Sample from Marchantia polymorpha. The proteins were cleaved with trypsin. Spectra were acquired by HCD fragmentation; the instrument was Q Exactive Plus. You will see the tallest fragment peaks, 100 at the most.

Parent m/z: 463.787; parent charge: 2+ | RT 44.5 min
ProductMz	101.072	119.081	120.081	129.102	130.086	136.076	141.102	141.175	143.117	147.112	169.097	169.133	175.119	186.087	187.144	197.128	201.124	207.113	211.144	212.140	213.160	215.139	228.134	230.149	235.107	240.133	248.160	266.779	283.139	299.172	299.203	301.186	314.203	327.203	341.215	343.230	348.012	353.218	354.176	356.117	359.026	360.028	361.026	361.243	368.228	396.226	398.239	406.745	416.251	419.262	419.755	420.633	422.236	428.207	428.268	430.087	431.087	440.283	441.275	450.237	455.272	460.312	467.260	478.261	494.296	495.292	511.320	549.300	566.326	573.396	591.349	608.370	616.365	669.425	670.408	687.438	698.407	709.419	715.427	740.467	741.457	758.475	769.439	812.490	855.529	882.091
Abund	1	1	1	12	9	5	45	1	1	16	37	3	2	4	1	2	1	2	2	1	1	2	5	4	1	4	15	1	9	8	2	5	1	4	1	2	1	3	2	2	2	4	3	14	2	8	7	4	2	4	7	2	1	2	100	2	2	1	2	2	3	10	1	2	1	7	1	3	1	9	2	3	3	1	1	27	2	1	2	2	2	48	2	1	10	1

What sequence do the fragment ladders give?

Neutral precursor mass: 925.559 Da, from m/z 463.787 at charge 2+.

y ions in order from the C-terminus, measured from water plus a proton (19.018):
y1 147.112: +128.094 = K
y2 248.160: +101.048 = T
y3 361.243: +113.083 = L/I
y4 460.312: +99.069 = V
y5 573.396: +113.084 = L/I
y6 687.438: +114.042 = N
y7 758.475: +71.037 = A
y8 855.529: +97.054 = P
The last y ion falls 71.04 short of MH+, which corresponds to A

b series read N-terminus first; origin at a proton (1.007):
b2 169.097: +168.090 = tentatively A + P, order unknown
b3 240.133: +71.036 = A
b4 354.176: +114.043 = N
b5 467.260: +113.084 = L/I
b6 566.326: +99.066 = V
MH+ minus water minus the last b ion: 342.23 = a stretch of undetermined residues

The spectrum is assigned to APANLVLTK, calculated mass 925.560 Da. The ladders do not distinguish L from I.

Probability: 0.99
Annotation:
| m/z | ion |
|---|---|
| 129.102 | y1-H2O+ |
| 130.086 | y1-NH3+ |
| 141.102 | a2+ |
| 147.112 | y1+ |
| 169.097 | b2+ |
| 186.087 | int AN |
| 187.144 | int LT-CO |
| 197.128 | int LT-H2O |
| 212.140 | a3+ |
| 213.160 | int LV |
| 215.139 | int LT |
| 228.134 | int NL |
| 230.149 | y2-H2O+ |
| 240.133 | b3+ |
| 248.160 | y2+ |
| 283.139 | int PAN |
| 299.172 | int ANL |
| 327.203 | int NLV |
| 343.230 | y3-H2O+ |
| 354.176 | b4+ |
| 361.243 | y3+ |
| 396.226 | int PANL |
| 398.239 | int ANLV |
| 419.262 | y8-H2O++ |
| 419.755 | y8-NH3++ |
| 428.268 | y8++ |
| 440.283 | int NLVL |
| 450.237 | b5-NH3+ |
| 455.272 | precursor-NH3++ |
| 460.312 | y4+ |
| 467.260 | b5+ |
| 495.292 | int PANLV |
| 549.300 | b6-NH3+ |
| 566.326 | b6+ |
| 573.396 | y5+ |
| 669.425 | y6-H2O+ |
| 670.408 | y6-NH3+ |
| 687.438 | y6+ |
| 740.467 | y7-H2O+ |
| 758.475 | y7+ |
| 855.529 | y8+ |